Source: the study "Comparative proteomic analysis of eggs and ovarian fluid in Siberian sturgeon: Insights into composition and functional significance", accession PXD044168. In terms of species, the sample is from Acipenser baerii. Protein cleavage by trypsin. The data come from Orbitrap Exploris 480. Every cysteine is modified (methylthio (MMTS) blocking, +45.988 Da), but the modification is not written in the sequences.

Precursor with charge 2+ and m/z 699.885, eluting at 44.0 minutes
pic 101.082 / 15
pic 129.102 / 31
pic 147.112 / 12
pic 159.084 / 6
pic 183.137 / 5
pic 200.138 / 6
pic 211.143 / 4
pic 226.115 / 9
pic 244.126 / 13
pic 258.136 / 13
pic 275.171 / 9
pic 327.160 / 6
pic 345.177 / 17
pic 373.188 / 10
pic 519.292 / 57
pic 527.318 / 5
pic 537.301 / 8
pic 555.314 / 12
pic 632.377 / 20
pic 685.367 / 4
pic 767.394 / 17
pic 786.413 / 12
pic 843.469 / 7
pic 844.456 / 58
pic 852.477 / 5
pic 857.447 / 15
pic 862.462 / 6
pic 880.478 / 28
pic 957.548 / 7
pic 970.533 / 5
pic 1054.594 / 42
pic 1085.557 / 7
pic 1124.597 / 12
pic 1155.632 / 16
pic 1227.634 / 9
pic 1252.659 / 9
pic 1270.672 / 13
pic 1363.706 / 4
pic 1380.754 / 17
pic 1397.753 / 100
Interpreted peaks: 129.10 (y1-H2O), 147.11 (y1), 211.14 (internal PL), 275.17 (y2), 345.18 (b3), 373.19 (internal PFQ), 519.29 (y4), 527.32 (a5), 537.30 (b5-H2O), 555.31 (b5), 632.38 (y5), 767.39 (b7), 844.46 (y7), 852.48 (a8), 862.46 (b8-H2O), 880.48 (b8), 957.55 (y8), 1054.59 (y9), 1124.60 (b10), 1155.63 (y10), 1252.66 (b11), 1270.67 (y11)
Likeliest peptide: KDTPLPDIPFQK
Probability: 99%
PTMs: none
Observed mass: 1397.755 Da